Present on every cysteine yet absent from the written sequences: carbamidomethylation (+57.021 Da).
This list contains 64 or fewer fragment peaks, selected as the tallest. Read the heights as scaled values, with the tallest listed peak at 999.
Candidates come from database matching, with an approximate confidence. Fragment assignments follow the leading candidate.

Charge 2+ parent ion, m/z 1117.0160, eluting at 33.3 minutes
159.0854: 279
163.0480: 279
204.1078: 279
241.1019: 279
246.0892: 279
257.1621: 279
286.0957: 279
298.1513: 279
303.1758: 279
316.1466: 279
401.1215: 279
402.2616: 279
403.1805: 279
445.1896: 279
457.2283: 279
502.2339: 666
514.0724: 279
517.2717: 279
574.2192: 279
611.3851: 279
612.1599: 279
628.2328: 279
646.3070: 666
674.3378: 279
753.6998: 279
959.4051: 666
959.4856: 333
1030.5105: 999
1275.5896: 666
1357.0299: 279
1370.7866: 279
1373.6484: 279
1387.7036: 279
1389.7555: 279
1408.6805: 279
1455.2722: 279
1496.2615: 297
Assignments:
303.1758  y2
517.2717  y4
646.3070  y5
959.4856  y8
1030.5105  y9
316.1466  b3
502.2339  b4
1373.6484  b12
445.1896  int(SEDL)
Proposed peptide: DSLWQSEDLEAVVDEDVQR - highly likely, 90%
PTMs: none
Molecular formula: C94H145N25O38
Mass error: -0.4 ppm
Share of listed intensity explained: 32%
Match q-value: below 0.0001
Neutral mass: 2232.017 Da
Order not shown by the fragments: D1-L3, Q5-E10, V13-D14, D16-V17, Q18-R19

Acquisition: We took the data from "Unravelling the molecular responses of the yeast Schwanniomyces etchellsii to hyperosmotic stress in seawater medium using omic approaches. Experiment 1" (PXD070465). Sample conditions: organism: Schwanniomyces etchellsii; strain: CECT 11406; material: yeast cells. The peptides come from proteins digested with trypsin. Recorded on TripleTOF 6600+.